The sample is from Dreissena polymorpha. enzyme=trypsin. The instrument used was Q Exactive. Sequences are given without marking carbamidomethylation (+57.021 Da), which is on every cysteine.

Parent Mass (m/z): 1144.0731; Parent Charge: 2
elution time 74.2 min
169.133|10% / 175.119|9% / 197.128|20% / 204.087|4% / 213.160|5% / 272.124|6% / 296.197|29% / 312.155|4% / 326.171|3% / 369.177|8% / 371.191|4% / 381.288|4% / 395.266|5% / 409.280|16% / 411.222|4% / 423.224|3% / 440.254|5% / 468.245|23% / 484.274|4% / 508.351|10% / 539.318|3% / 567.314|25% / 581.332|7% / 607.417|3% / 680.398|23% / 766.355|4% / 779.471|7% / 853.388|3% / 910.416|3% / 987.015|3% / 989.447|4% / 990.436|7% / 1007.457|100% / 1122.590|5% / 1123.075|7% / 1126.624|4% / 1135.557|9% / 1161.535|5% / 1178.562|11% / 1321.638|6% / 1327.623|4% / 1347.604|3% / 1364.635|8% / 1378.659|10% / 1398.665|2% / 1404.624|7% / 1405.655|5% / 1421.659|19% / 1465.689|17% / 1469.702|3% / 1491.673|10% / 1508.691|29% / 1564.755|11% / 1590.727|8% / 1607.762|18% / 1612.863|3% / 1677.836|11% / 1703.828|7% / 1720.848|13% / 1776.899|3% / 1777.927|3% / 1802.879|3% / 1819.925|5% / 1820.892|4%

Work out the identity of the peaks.
int PV-CO = 169.133 | y_1+ = 175.119 | int PV = 197.128 | int VI = 213.160 | b_3+ = 272.124 | int PVV = 296.197 | int DPV = 312.155 | b_4+ = 369.177 | int PVVI = 409.280 | int DPVV = 411.222 | a_5+ = 440.254 | b_5+ = 468.245 | int PVVIV = 508.351 | a_6+ = 539.318 | b_6+ = 567.314 | b_7+ = 680.398 | y_7+ = 766.355 | b_8+ = 779.471 | y_8+ = 853.388 | y_9+ = 910.416 | y_10-H2O+ = 989.447 | y_10-NH3+ = 990.436 | y_10+ = 1007.457 | prec-NH3++ = 1135.557 | y_11-NH3+ = 1161.535 | y_11+ = 1178.562 | y_12-NH3+ = 1347.604 | y_12+ = 1364.635 | y_13-NH3+ = 1404.624 | y_13+ = 1421.659 | y_14-NH3+ = 1491.673 | y_14+ = 1508.691 | y_15-NH3+ = 1590.727 | y_15+ = 1607.762 | y_16-NH3+ = 1703.828 | y_16+ = 1720.848 | y_17-NH3+ = 1802.879 | y_17+ = 1819.925

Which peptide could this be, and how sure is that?
VGDPVVIVSGWK(+43.01)PGSGSTNTMR
P(correct): 0.90

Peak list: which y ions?
y1, y7, y8, y9, y10, y11, y12, y13, y14, y15, y16 and y17.